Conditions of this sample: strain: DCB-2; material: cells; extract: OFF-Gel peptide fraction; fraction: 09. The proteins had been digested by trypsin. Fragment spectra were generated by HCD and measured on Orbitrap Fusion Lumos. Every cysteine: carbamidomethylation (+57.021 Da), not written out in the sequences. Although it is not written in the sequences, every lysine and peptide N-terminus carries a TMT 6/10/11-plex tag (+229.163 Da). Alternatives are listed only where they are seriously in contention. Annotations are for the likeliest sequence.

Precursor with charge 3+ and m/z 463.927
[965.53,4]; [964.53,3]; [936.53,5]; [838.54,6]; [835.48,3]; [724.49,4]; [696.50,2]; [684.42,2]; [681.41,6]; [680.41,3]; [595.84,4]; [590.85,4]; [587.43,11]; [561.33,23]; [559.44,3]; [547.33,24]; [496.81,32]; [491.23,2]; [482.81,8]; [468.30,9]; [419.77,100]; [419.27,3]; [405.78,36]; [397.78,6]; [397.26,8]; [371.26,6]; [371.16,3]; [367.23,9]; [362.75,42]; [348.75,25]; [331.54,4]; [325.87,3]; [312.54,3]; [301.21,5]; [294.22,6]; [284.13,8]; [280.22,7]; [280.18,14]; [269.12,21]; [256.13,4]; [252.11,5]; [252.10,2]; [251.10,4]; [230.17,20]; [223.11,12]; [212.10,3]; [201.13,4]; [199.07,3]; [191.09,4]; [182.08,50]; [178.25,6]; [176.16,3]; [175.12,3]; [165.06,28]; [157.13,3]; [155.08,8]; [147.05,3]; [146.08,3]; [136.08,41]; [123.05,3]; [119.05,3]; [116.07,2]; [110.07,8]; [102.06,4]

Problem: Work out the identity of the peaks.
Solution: 182.08 = y1, 269.12 = y2, 587.43 = b1, 294.22 = b1++, 724.49 = b2, 362.75 = b2++, 838.54 = b3, 419.77 = b3++, 468.30 = b4++, 496.81 = b5++, 561.33 = b6++, 251.10 = y2-H2O, 595.84 = b7-H2O++, 559.44 = a1, 696.50 = a2, 155.08 = internal PG, 212.10 = internal NP, 252.11 = internal HN, 284.13 = internal PGE, 371.16 = internal PGES, 102.06 = immonium E, 110.07 = immonium H, 136.08 = immonium Y, 230.17 = intact tag

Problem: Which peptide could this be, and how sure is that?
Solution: KHNPGESY
Estimated confidence: 0.99
Alternative assignments: -

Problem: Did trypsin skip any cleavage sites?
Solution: 1 (after K1).

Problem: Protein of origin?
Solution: Diguanylate cyclase/phosphodiesterase with PAS/PAC sensor(S) (Dhaf_4544, B8FWP7), residues 19 to 26.

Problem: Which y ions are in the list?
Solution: y1 and y2.

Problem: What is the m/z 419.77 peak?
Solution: The peak at m/z 419.77 is assigned to b3++, which represents the first 3 residues (KHN), charge 2+.